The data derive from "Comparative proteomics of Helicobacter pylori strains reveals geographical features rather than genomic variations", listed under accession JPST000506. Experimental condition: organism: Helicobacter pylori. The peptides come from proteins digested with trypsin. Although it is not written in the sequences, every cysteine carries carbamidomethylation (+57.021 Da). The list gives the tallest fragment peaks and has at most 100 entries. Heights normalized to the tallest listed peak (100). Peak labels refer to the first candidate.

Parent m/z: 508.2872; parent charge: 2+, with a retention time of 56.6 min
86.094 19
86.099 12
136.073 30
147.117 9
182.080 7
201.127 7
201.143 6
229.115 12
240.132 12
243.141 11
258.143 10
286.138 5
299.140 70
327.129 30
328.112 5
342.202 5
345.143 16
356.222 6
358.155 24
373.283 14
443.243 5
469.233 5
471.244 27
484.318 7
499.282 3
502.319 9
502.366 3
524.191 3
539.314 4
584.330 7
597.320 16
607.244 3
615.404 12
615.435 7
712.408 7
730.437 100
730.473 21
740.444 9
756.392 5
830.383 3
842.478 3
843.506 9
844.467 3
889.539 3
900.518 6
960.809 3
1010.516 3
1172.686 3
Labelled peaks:
m/z 373.28: y3 +LLK
m/z 502.32: y4 +E
m/z 615.40: y5 +L
m/z 730.44: y6 +D
m/z 843.51: y7 +I
m/z 900.52: y8 +G
m/z 286.14: b3 +DGI
m/z 756.39: b7
m/z 484.32: y4-H2O
m/z 712.41: y6-H2O
m/z 258.14: a3
m/z 499.28: p-H2O^2+
m/z 342.20: IDL internal
m/z 471.24: IDLE internal
m/z 86.09: immonium L/I
Leading candidate: DGIDLELLK
Estimated probability: 99%
Elemental formula: C45H78N10O16 | Explained intensity: 40% | Protein match: NADP-specific glutamate dehydrogenase (gdhA, P55990) | Species: Helicobacter pylori | Stretches of unproven order: L8-K9